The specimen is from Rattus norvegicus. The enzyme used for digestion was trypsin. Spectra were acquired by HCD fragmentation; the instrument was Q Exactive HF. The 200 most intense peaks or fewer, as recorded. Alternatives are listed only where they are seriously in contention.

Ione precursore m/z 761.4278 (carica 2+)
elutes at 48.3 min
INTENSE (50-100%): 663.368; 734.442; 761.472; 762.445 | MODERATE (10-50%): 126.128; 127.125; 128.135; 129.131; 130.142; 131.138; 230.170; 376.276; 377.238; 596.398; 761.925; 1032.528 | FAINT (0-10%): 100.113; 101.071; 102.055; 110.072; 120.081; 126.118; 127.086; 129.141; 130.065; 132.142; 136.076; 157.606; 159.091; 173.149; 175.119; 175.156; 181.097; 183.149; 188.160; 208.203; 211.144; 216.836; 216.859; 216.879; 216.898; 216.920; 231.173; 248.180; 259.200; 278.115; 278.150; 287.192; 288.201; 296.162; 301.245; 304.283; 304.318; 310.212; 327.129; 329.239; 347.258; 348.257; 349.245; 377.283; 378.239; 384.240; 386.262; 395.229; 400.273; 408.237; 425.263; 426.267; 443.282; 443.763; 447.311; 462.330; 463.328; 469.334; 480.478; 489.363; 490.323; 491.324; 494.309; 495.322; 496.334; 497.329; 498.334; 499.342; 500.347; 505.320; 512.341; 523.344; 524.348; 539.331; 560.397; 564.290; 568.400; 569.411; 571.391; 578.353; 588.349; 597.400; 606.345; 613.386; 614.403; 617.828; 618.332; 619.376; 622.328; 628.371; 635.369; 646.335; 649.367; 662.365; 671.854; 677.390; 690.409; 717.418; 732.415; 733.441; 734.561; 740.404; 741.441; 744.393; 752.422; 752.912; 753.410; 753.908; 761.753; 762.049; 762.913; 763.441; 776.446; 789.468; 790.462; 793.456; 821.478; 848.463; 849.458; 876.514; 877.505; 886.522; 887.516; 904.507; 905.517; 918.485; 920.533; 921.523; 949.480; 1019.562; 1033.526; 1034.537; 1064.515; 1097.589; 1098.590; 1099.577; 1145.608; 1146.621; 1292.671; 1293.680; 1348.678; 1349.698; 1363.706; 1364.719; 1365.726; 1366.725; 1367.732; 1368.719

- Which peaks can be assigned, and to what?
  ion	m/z
y1 +R	175.12
y2 +I	288.20
y3 +H	425.26
y8	1032.53
y9 +L	1145.61
b1 +[TMT6plex]-F	377.24
b2 +L	490.32
b4 +PF	734.44
b5 +S	821.48
b7 +FE	1097.59
b8^2 +H	617.83
y3-17	408.24
a1	349.25
a2	462.33
precursor-18^2	752.42
precursor-17^2	752.91
imm(E)	102.06
imm(H)	110.07
imm(F)	120.08
cleaved tag	230.17
reporter ion	126.12
reporter ion	126.13
reporter ion	127.13
reporter ion	128.14
reporter ion	129.13
reporter ion	129.14
reporter ion	130.14
reporter ion	131.14
reporter ion 13C	132.14
cleaved tag 13C	231.17
b1 13C	378.24
y3 13C	426.27
b2 13C	491.32
b8^2 13C	618.33
precursor-17^2 13C	753.41
precursor-17^2 13C2	753.91
y8 13C	1033.53
y8 13C2	1034.54
b7 13C	1098.59
y9 13C	1146.62

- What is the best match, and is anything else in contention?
  [TMT6plex]-FLPFSFEHIR, 98%

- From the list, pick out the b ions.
  b1, b2, b4, b5, b7 and b8.

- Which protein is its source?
  V-type proton ATPase 116 kDa subunit a 1 (Atp6v0a1, P25286), residues 823 to 832.

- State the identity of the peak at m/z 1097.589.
  m/z 1097.589: b7, the first 7 residues (FLPFSFE), charge 1+.